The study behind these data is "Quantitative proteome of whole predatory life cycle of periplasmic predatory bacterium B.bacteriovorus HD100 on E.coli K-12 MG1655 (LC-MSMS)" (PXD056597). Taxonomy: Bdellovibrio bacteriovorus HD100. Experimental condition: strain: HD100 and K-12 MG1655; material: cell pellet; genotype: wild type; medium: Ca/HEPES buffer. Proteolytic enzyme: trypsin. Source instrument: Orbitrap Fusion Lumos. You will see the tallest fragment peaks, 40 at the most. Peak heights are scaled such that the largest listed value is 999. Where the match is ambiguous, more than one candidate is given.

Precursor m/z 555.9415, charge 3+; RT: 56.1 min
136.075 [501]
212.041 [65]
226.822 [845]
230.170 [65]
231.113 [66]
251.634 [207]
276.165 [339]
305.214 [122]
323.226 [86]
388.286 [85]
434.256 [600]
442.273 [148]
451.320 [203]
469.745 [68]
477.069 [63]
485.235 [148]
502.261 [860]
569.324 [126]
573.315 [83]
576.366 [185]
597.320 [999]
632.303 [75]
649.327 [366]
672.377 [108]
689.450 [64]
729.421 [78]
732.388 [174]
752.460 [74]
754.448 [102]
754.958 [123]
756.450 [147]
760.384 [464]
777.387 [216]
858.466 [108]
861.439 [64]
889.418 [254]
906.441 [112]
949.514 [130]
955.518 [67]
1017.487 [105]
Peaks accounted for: 276.165 is y2 +TR; 502.261 is y4 +PE; 251.634 is y4^2+; 649.327 is y5 +F; 777.387 is y6 +Q; 906.441 is y7 +E; 434.256 is b1 +(tmtpro)-E; 597.320 is b2 +Y; 760.384 is b3 +Y; 889.418 is b4 +E; 1017.487 is b5 +Q; 485.235 is y4-NH3; 632.303 is y5-NH3; 569.324 is a2; 732.388 is a3; 136.075 is Y immonium; 305.214 is cleaved tag
Best candidate: (tmtpro)-EYYEQFPETR, confident
Modified residues: a TMTpro tag on the N-terminus | Molecular formula: C70[13C]7H109N15[15N]2O24 | Calculated monoisotopic mass: 1664.8007 Da | Error: +1.2 ppm | Share of listed intensity explained: 65% | Backbone bonds with an ion: 7 of 9 | Stretches of unproven order: P7-E8, T9-R10